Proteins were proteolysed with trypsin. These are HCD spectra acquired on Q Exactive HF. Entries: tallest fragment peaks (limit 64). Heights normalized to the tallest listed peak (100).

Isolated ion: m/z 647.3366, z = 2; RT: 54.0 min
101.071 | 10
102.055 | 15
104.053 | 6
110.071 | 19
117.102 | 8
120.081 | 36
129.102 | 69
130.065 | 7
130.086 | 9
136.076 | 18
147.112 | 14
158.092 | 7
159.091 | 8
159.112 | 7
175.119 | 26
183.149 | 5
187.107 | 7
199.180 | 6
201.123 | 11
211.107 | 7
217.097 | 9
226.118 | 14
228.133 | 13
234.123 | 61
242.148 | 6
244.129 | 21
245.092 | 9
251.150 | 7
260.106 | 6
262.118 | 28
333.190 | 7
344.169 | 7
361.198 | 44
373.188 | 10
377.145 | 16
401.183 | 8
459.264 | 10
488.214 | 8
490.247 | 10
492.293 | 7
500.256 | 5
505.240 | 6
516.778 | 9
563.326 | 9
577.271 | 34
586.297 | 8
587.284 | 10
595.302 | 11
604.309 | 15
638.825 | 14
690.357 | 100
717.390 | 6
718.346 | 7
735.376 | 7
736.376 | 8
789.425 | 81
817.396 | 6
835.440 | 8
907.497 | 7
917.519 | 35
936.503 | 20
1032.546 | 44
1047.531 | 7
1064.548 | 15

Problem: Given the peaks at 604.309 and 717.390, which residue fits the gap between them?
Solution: Difference 113.081, in line with leucine or isoleucine (L/I) (residue mass 113.084).

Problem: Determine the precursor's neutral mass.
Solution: 1292.659 Da, obtained as 2 × (m/z − 1.00728).

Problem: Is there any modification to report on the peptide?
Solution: Negative.

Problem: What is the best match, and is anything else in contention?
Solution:
1) NFDKVLSEWR 0.90

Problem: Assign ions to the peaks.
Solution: {"y1 +R": 175.119, "y2 +W": 361.198, "y4 +SE": 577.271, "y5 +L": 690.357, "y6 +V": 789.425, "y7 +K": 917.519, "y7²⁺": 459.264, "y8 +D": 1032.546, "y8²⁺": 516.778, "b2 +NF": 262.118, "b3 +D": 377.145, "b4 +K": 505.240, "b5 +V": 604.309, "b6 +L": 717.390, "y1-NH3": 158.092, "y2-NH3": 344.169, "b2-NH3": 245.092, "b4-NH3": 488.214, "b5-H2O": 586.297, "b5-NH3": 587.284, "a2": 234.123, "prec-NH3²⁺": 638.825, "internal LS": 201.123, "internal DK": 244.129, "imm E": 102.055, "imm F": 120.081, "imm W": 159.091}

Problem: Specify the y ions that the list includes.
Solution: y1, y2, y4, y5, y6, y7 and y8.

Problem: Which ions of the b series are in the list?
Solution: b2, b3, b4, b5 and b6.

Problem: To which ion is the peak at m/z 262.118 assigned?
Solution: You are looking at b2 at m/z 262.118, which corresponds to the first 2 residues (NF), charge 1+.